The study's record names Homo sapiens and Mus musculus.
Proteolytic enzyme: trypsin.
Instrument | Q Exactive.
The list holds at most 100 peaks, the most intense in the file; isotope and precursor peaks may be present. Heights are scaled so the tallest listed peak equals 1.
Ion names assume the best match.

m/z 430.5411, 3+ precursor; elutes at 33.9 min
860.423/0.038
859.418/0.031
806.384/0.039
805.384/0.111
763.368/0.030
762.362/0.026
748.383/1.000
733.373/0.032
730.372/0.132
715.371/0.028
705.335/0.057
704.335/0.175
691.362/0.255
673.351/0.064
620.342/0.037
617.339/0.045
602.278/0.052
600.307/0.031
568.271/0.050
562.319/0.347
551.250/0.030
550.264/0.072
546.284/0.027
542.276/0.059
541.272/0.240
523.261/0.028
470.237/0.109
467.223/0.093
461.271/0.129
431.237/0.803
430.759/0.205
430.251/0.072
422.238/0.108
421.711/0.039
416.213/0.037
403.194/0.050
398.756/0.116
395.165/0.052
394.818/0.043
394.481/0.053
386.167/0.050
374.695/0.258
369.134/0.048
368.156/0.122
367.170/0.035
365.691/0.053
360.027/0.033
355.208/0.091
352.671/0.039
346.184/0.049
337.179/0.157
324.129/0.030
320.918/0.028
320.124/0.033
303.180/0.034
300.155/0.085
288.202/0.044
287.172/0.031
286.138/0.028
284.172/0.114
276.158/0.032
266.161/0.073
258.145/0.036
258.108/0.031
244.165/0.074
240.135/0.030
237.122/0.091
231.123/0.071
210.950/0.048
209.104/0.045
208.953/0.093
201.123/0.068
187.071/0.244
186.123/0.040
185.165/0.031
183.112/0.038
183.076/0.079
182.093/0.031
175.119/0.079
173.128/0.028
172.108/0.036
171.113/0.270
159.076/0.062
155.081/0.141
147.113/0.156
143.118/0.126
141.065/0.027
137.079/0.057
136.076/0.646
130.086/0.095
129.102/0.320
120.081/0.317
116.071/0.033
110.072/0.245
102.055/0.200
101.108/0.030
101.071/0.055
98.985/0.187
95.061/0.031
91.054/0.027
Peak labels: y1 +K = 147.113, y2 +H = 284.172, y3 +A = 355.208, y4 +D = 470.237, y5 +A = 541.272, y6 +Y = 704.335, y6++ = 352.671, y7 +T = 805.384, y7++ = 403.194, b4 = 386.167, y1-H2O = 129.102, y1-NH3 = 130.086, y2-H2O = 266.161, y5-H2O = 523.261, b2-H2O = 182.093, b2-NH3 = 183.076, b4-H2O = 368.156, b5-H2O = 467.223, b6-H2O = 568.271, a1 = 101.071, a2 = 172.108, internal AGE = 258.108, internal GEV = 286.138, internal DAH = 324.129, internal ADAH = 395.165, imm(K) = 101.108, imm(E) = 102.055, imm(H) = 110.072, imm(Y) = 136.076, imm(Y) M+1 = 137.079, y5 M+1 = 542.276, y6 M+1 = 705.335, y7 M+1 = 806.384
Interpretation: QAGEVTYADAHK - confident
Elemental formula: C55H84N16O20
Explained intensity: 34%
Bonds covered: 8 of 11
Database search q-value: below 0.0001